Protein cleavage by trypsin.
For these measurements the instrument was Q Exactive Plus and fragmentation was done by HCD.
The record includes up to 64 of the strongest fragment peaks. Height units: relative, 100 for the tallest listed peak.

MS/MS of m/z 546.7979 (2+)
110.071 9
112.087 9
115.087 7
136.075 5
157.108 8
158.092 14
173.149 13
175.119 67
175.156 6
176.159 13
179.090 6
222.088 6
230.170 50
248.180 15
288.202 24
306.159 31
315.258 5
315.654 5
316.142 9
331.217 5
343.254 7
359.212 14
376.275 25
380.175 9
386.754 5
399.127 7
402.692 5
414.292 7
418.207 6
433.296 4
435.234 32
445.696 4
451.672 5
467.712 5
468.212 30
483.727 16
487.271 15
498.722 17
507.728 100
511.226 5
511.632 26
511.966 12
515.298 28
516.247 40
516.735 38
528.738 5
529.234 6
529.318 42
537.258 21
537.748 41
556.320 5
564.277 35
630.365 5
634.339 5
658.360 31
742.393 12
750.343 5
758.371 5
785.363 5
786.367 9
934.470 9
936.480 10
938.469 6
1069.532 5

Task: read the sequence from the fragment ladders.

For the precursor at m/z 546.7979 in charge state 2+, the neutral mass is 1091.581 Da.

y ions: C-terminus first, starting mass water plus a proton (19.018):
y1 175.119: +156.101 = R
y3 435.234: +260.115 = perhaps L/I + M(+15.99), or P + Y (order unknown)
y4 564.277: +129.043 = E
y 750.343: +186.066 = perhaps W, or A + D, or E + G (order unknown)
Difference between MH+ and the last y ion: 342.25 = L/I with the terminal +229.16

b ions in order from the N-terminus, measured from a proton (1.007):
b1 343.254: +342.247 = L/I with the terminal +229.16
b2 414.292: +71.038 = A
b3 529.318: +115.026 = D
b4 658.360: +129.042 = E
Delta mass, final b ion to full peptide (MH+ minus water): 416.22 = a gap of unknown composition

Combined: (+229.16)-LADE<260.115>R. These steps give only the mass of each gap. Mass does not tell L from I, so L stands for either.

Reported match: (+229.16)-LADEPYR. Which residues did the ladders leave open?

PY accounts for the 260.115 gap (calc. 260.116).
Its calculated mass is 1091.581 Da, and the precursor gives 1091.581.

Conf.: good, 95%
Identified fragments:
175.119 → y(1)+
230.170 → cleaved tag
529.318 → b(3)+
564.277 → y(4)+
435.234 → y(3)+
658.360 → b(4)+
158.092 → y(1)-NH3+
112.087 → Imm-R-NH3
157.108 → y(1)-H2O+
343.254 → b(1)+
414.292 → b(2)+
418.207 → y(3)-NH3+
750.343 → y(6)+
630.365 → a(4)+
315.258 → a(1)+
136.075 → Imm-Y